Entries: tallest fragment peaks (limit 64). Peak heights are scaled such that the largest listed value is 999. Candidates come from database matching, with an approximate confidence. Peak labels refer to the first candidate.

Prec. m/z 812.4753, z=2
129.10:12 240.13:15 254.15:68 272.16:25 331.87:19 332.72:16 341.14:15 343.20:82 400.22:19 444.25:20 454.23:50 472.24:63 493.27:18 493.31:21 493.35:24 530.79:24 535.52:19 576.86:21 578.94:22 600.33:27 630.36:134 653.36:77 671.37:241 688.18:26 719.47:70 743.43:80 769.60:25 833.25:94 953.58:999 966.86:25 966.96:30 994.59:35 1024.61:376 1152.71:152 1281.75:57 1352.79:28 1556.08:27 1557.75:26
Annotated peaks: {"y6": 630.36, "y9": 953.58, "y10": 1024.61, "y11": 1152.71, "y11(2+)": 576.86, "y12": 1281.75, "y13": 1352.79, "b3": 272.16, "b4": 343.20, "b5": 472.24, "b6": 600.33, "b7": 671.37, "b10": 994.59, "b3-18": 254.15, "b5-18": 454.23, "b7-18": 653.36, "a5": 444.25, "int. AEKA": 400.22}
Assignment: GTIAEKAPIIPTSAVR (very likely, 90%)
Calculated mass: 1622.9356 Da | Mass error: +0.3 ppm | Matched intensity: 80% | Backbone bonds with an ion: 6 of 15 | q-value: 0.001 | Observed mass: 1622.936 Da | Order not fixed by the main ion series: G1-I3, P8-I10, P11-R16

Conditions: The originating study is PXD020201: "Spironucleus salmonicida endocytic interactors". Origin (species): Spironucleus salmonicida. Sample details: extract: native anti-HA co-immunoprecipitation eluate. Digested with trypsin. Instrument = Orbitrap Fusion Lumos.